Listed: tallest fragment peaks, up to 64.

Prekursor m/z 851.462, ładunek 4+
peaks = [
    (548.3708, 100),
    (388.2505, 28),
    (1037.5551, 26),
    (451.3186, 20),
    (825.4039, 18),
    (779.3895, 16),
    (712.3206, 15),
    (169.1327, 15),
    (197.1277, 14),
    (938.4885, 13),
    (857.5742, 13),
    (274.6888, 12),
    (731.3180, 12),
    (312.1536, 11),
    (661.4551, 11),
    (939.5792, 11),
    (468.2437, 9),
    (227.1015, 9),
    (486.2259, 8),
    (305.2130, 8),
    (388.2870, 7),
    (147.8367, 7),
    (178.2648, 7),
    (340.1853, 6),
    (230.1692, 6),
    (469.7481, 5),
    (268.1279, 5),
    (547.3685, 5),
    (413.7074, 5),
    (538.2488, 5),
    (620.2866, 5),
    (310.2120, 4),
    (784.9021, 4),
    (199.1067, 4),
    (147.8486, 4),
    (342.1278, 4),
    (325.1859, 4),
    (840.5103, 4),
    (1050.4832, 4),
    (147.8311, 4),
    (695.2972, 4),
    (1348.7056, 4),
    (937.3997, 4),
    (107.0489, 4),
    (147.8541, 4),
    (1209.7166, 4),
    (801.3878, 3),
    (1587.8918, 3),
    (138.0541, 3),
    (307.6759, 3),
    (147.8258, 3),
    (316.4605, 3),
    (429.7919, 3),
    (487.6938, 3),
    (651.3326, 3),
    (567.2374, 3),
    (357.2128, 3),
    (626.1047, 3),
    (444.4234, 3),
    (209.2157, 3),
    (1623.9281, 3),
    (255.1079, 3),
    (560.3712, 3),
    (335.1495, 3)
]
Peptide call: (+304.21)-T(+79.97)PELIVPVDPELQPSTSTEQPVIPK(+304.21)
ID confidence: probable
Modifications: a TMTpro tag on the N-terminus, phosphorylation on T1 and a TMTpro tag on K25
Chemical formula: C138[13C]14H251N30[15N]4O50P
Bond coverage: 11 of 24
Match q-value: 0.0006
Observed mass: 3401.819 Da
Residues the ladder does not order: P2-E3, P7-D9, P10-Q13, P14-Q20, P21-V22
Peak assignments: 451.32 -> y1 | 548.37 -> y2 | 274.69 -> y2²⁺ | 661.46 -> y3 | 857.57 -> y5 | 1587.89 -> y12 | 486.23 -> b1 | 712.32 -> b3 | 825.40 -> b4 | 938.49 -> b5 | 1037.56 -> b6 | 1348.71 -> b9 | 840.51 -> b5-H3PO4 | 939.58 -> b6-H3PO4 | 169.13 -> internal-VP-CO | 197.13 -> internal-VP | 199.11 -> internal-PE-CO | 227.10 -> internal-PE | 310.21 -> internal-IVP | 312.15 -> internal-PVD | 325.19 -> internal-QPV | 340.19 -> internal-PEL | 342.13 -> internal-DPE | 468.24 -> internal-PELQ | 538.25 -> internal-PVDPE | 651.33 -> internal-PVDPEL | 305.21 -> cleaved tag

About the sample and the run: Sample conditions: fraction: 1. The enzyme used for digestion was trypsin. Ion dissociation was performed by HCD.